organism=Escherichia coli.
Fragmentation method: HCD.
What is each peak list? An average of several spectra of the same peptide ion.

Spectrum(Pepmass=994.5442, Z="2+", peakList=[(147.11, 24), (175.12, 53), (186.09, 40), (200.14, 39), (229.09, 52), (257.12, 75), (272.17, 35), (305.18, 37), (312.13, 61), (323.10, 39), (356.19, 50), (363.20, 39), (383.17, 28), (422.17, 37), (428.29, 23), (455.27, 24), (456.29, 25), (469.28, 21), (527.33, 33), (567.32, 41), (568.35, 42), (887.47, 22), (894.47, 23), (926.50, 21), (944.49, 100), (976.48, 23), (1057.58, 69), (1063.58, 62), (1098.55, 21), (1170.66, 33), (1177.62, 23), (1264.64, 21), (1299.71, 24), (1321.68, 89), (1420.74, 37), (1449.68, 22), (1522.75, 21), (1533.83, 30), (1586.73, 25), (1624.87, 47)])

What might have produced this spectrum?
GQAVVLVGSNPASQIYVASK, very strong, 99%

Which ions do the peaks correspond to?
147.11 = y1, 186.09 = b2, 257.12 = b3, 305.18 = y3, 356.19 = b4, 567.32 = y5, 568.35 = b6, 1063.58 = y10, 1177.62 = y11, 1264.64 = y12, 1321.68 = y13, 1420.74 = y14, 1533.83 = y15

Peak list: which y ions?
y1, y3, y5, y10, y11, y12, y13, y14 and y15.